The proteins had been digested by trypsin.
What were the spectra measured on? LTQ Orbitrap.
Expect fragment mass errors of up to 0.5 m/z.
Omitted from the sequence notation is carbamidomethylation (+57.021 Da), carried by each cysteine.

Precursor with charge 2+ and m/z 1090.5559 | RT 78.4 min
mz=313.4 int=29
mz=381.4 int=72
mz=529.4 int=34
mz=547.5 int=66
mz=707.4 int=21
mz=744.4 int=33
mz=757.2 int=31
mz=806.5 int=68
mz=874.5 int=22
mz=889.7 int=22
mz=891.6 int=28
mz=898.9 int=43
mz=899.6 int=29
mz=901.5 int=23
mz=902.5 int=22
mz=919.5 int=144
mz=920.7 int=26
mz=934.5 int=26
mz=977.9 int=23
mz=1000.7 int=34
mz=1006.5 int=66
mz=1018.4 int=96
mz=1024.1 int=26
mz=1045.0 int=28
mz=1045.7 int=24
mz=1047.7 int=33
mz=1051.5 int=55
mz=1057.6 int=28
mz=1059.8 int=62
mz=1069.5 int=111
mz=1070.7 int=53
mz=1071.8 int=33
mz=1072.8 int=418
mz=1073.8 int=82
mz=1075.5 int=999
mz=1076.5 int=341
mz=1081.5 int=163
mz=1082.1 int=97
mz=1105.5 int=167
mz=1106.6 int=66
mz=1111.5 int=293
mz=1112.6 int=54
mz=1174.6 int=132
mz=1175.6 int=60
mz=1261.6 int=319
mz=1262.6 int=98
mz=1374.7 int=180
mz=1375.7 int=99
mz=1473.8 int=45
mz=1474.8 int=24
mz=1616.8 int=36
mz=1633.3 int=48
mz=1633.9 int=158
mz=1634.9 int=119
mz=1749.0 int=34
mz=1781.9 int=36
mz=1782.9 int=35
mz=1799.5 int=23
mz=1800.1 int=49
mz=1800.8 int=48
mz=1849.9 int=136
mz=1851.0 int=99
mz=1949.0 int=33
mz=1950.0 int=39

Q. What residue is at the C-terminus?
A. That is arginine (R).

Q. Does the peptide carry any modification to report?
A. Yes, the peptide has a heavy SILAC label on K1 and a heavy SILAC label on R19.

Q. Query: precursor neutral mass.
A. 2179.097 Da; that is (m/z − 1.00728) times 2.

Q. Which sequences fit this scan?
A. K[+6.0201]PVTDCVISVPSFFTDAER[+6.0201], 0.99

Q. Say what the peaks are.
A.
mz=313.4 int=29 [b3-H2O]
mz=381.4 int=72 [y3]
mz=529.4 int=34 [?]
mz=547.5 int=66 [?]
mz=707.4 int=21 [b6]
mz=744.4 int=33 [y6]
mz=757.2 int=31 [?]
mz=806.5 int=68 [b7]
mz=874.5 int=22 [?]
mz=889.7 int=22 [?]
mz=891.6 int=28 [?]
mz=898.9 int=43 [?]
mz=899.6 int=29 [?]
mz=901.5 int=23 [b8-H2O]
mz=902.5 int=22 [?]
mz=919.5 int=144 [b8]
mz=920.7 int=26 [?]
mz=934.5 int=26 [?]
mz=977.9 int=23 [?]
mz=1000.7 int=34 [?]
mz=1006.5 int=66 [b9]
mz=1018.4 int=96 [?]
mz=1024.1 int=26 [?]
mz=1045.0 int=28 [?]
mz=1045.7 int=24 [?]
mz=1047.7 int=33 [?]
mz=1051.5 int=55 [?]
mz=1057.6 int=28 [y9-H2O]
mz=1059.8 int=62 [?]
mz=1069.5 int=111 [?]
mz=1070.7 int=53 [?]
mz=1071.8 int=33 [?]
mz=1072.8 int=418 [?]
mz=1073.8 int=82 [?]
mz=1075.5 int=999 [y9]
mz=1076.5 int=341 [y9 isotope]
mz=1081.5 int=163 [precursor-H2O++]
mz=1082.1 int=97 [?]
mz=1105.5 int=167 [b10]
mz=1106.6 int=66 [b10 isotope]
mz=1111.5 int=293 [?]
mz=1112.6 int=54 [?]
mz=1174.6 int=132 [y10]
mz=1175.6 int=60 [y10 isotope]
mz=1261.6 int=319 [y11]
mz=1262.6 int=98 [y11 isotope]
mz=1374.7 int=180 [y12]
mz=1375.7 int=99 [y12 isotope]
mz=1473.8 int=45 [y13]
mz=1474.8 int=24 [y13 isotope]
mz=1616.8 int=36 [y14-NH3]
mz=1633.3 int=48 [?]
mz=1633.9 int=158 [y14]
mz=1634.9 int=119 [y14 isotope]
mz=1749.0 int=34 [y15]
mz=1781.9 int=36 [b16-H2O]
mz=1782.9 int=35 [?]
mz=1799.5 int=23 [?]
mz=1800.1 int=49 [?]
mz=1800.8 int=48 [?]
mz=1849.9 int=136 [y16]
mz=1851.0 int=99 [y16 isotope]
mz=1949.0 int=33 [y17]
mz=1950.0 int=39 [y17 isotope]

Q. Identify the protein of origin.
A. Heat shock protein 105 kDa (Hsph1, Q61699), residues 135 to 153.